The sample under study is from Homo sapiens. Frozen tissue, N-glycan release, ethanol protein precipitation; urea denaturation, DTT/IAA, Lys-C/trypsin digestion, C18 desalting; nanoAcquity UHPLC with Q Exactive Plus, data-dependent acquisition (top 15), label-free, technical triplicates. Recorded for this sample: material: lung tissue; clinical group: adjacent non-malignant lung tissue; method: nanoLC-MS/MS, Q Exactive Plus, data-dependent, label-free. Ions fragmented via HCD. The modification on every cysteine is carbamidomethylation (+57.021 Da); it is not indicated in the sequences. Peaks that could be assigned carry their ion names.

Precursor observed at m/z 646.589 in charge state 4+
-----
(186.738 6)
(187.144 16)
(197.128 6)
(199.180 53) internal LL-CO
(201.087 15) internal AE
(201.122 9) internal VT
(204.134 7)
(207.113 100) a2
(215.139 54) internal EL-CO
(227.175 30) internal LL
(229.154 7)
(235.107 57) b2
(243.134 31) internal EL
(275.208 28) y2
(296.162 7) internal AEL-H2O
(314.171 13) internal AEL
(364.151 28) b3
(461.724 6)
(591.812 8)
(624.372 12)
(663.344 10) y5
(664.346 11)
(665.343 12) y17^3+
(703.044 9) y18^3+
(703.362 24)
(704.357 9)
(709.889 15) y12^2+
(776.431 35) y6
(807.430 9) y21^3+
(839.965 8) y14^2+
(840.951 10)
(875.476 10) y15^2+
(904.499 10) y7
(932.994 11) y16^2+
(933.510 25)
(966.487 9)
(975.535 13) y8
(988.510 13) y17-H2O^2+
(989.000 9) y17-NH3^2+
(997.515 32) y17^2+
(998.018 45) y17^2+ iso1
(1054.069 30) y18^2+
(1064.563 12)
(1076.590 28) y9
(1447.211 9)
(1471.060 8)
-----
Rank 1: YAELLEDAFLKN[Deamidated]VTAQICIDKK
Match probability: 99%
Formula: C116H187N27O37S
Calculated monoisotopic mass: 2582.3302 Da
Cleavages seen: 15 of 21
Protein match: Collagen alpha-1(VI) chain (COL6A1, P12109)
Residues: 793-814
Measured neutral mass: 2582.327 Da
Order taken from the database: F9-L10, K11-V13, C18-D20